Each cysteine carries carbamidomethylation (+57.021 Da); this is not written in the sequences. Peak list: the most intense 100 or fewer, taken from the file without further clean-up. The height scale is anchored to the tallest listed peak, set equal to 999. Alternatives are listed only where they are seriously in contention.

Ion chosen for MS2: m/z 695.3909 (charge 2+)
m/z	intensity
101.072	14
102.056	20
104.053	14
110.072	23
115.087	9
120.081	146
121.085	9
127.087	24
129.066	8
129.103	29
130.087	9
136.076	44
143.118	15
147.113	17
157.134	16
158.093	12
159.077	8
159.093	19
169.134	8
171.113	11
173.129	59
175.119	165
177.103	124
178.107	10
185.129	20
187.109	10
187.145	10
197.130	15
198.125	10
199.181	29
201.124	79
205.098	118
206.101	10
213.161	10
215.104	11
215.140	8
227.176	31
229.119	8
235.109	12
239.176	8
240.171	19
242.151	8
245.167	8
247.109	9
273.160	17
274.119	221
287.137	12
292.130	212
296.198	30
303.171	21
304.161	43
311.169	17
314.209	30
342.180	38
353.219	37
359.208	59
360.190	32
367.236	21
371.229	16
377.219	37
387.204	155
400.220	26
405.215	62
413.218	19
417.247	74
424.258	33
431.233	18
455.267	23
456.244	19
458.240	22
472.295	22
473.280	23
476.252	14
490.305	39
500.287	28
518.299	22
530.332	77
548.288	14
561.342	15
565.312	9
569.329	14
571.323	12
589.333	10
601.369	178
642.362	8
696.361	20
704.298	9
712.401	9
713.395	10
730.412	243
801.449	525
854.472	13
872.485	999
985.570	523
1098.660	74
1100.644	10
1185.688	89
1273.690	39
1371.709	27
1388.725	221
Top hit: GFSLLAAEALLER [secure, 99%]
Modified residues: none
Elemental formula: C63H104N16O19
Precursor error: +0.6 ppm
Bond coverage: 11 of 12
Precursor neutral mass: 1388.767 Da
Residues whose order the peaks leave open: G1-F2
Marked peaks:
y1: 175.12
y2: 304.16
y3: 417.25
y4: 530.33
y5: 601.37
y6: 730.41
y7: 801.45
y8: 872.49
y9: 985.57
y10: 1098.66
y11: 1185.69
b2: 205.10
b3: 292.13
b4: 405.22
b5: 518.30
b6: 589.33
y1-NH3: 158.09
y2-NH3: 287.14
y3-NH3: 400.22
y6-H2O: 712.40
y8-H2O: 854.47
b3-H2O: 274.12
b4-H2O: 387.20
b5-H2O: 500.29
b6-H2O: 571.32
b7-H2O: 642.36
a2: 177.10
a4: 377.22
a5: 490.31
a6: 561.34
int(LA-CO): 157.13
int(SL-CO): 173.13
int(LA): 185.13
int(LL-CO): 199.18
int(SL): 201.12
int(LL): 227.18
int(FS): 235.11
int(SLL-H2O): 296.20
int(SLL): 314.21
imm E: 102.06
imm F: 120.08
imm F 13C: 121.09
a2 13C: 178.11
b2 13C: 206.10

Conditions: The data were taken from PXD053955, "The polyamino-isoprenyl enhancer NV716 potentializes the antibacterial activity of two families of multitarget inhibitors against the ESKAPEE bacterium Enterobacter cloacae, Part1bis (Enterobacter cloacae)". Sample source (organism): Enterobacter cloacae. The sample: strain: ATCC 23355; material: cell lysate; extract: streptavidin enrichment of click-labelled proteins. Proteolysis: trypsin. Acquisition instrument: Q Exactive Plus. Charge deconvolution was applied to those fragments whose charge was readable.